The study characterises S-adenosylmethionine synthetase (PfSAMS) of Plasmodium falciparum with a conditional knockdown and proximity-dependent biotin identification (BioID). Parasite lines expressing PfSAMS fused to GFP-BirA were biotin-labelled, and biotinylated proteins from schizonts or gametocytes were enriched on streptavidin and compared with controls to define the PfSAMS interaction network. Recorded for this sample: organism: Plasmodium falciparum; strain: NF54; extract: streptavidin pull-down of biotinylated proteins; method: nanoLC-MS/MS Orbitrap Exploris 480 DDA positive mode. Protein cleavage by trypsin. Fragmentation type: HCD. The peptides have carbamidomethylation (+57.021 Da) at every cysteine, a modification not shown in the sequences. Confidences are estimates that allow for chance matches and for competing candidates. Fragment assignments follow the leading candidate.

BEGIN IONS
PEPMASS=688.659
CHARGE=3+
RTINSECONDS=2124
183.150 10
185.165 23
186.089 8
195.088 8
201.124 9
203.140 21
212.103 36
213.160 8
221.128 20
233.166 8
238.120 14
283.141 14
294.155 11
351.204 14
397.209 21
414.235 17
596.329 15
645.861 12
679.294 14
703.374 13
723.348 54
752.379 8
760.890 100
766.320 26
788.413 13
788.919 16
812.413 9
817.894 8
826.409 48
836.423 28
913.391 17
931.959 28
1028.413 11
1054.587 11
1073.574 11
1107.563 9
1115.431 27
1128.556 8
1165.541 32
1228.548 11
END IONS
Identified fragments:
* 679.294 = y6
* 766.320 = y7 +S
* 913.391 = y8 +F
* 1028.413 = y9 +D
* 1115.431 = y10 +S
* 1228.548 = y11 +L
* 195.088 = b2 +GH
* 294.155 = b3 +V
* 723.348 = b7
* 836.423 = b8 +I
* 414.235 = int(VSIN)
Candidates, best first:
  GHVSINDILSDFSSDDNTK	near certain, 99%
Molecular formula: C86H134N24O35; Theoretical neutral mass: 2062.9443 Da; Share of listed intensity explained: 29%; Bonds covered: 9 of 18; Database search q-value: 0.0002; Measured neutral mass: 2062.955 Da; Order not fixed by the main ion series: G1-H2, S4-D7, S14-K19